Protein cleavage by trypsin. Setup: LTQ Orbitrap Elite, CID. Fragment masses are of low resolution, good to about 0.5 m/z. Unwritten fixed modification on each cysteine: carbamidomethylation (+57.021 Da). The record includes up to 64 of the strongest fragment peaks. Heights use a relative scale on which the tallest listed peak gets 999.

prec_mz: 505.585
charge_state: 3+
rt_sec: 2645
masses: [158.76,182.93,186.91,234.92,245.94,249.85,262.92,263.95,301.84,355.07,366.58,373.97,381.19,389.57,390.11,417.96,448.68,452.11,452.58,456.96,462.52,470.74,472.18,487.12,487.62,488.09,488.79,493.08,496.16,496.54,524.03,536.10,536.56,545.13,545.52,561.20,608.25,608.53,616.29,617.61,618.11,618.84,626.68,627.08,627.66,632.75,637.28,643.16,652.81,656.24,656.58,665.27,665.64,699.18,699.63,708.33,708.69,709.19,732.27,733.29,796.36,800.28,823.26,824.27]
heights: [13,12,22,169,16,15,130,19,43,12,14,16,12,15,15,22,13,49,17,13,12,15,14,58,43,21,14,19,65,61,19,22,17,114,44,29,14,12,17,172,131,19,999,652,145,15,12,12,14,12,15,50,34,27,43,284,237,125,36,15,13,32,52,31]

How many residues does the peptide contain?
Number of residues: 13.

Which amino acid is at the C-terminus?
Lysine, symbol K.

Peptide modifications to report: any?
No, none to report.

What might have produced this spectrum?
VYYWHTGYAGGIK
ID confidence: 99%

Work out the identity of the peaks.
234.92 a2 | 262.92 b2 | 452.11 y9(2+) | 545.13 y10(2+) | 617.61 y11-18(2+) | 626.68 y11(2+) | 665.27 y7 | 708.33 y12(2+)

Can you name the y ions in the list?
y7, y9, y10, y11 and y12.

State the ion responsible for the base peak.
You are looking at y11(2+) at m/z 626.68, which corresponds to the last 11 residues (YWHTGYAGGIK), charge 2+.